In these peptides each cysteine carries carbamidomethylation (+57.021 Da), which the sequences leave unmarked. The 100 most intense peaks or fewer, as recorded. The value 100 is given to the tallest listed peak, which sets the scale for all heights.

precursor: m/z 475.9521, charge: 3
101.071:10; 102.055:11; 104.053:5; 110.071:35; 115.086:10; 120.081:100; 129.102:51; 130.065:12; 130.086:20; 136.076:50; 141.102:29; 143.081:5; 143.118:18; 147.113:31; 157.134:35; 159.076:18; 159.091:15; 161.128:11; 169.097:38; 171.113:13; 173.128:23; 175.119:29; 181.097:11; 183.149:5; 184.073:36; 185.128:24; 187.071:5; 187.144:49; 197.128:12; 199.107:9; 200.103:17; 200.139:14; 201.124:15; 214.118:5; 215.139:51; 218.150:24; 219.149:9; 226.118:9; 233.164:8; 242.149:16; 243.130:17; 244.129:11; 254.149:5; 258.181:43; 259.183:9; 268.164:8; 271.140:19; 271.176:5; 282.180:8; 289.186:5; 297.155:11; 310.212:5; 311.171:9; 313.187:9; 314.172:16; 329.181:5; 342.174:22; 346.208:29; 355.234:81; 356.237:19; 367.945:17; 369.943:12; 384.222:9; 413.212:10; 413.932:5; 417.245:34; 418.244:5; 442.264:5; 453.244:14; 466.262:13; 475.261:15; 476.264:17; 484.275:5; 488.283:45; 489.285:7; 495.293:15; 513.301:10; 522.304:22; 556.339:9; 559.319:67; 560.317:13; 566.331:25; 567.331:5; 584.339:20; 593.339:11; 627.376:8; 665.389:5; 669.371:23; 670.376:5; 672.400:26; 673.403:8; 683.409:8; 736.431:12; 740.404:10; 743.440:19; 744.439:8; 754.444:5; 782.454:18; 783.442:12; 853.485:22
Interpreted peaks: 147.113 y1, 218.150 y2, 289.186 y3, 346.208 y4, 417.245 y5, 488.283 y6, 559.319 y7, 672.400 y8, 743.440 y9, 159.076 b2, 329.181 b4, 442.264 b5, 513.301 b6, 584.339 b7, 683.409 b8, 754.444 b9, 129.102 y1-H2O, 130.086 y1-NH3, 200.139 y2-H2O, 201.124 y2-NH3, 271.176 y3-H2O, 484.275 y12-NH3^2+, 254.149 b3-H2O, 311.171 b4-H2O, 495.293 b6-H2O, 566.331 b7-H2O, 665.389 b8-H2O, 736.431 b9-H2O, 200.103 internal AAG, 214.118 internal AAA, 242.149 internal GIA, 271.140 internal AAAG, 313.187 internal GIAA, 355.234 internal LGIA, 356.237 internal LGIA isotope, 489.285 y6 isotope, 560.317 y7 isotope, 567.331 b7-H2O isotope, 673.403 y8 isotope, 744.439 y9 isotope
Peptide: TGLGIAAVALAAAGAAK (confidence 0.99)
PTMs: none | Chemical formula: C63H112N18O19 | Precursor error: -0.5 ppm | Matched intensity: 40% | Bond coverage: 14 of 16 | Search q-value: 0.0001 | Protein: DUF3824 domain-containing protein (NCU08957, Q7S799) | Residues: 401-417 | Protein's organism: Neurospora crassa

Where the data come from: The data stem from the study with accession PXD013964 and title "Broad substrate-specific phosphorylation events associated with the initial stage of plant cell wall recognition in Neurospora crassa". The biological source of the sample is Neurospora crassa. The sample: strain: FGSC 2489; genotype: wild type; medium: Vogel's salts, pre-grown on 2% sucrose; treatment: glucomannodextrins; dose: 2 mM; time: 2 minute. For digestion, trypsin was used. Mass spectrometer used: Q Exactive.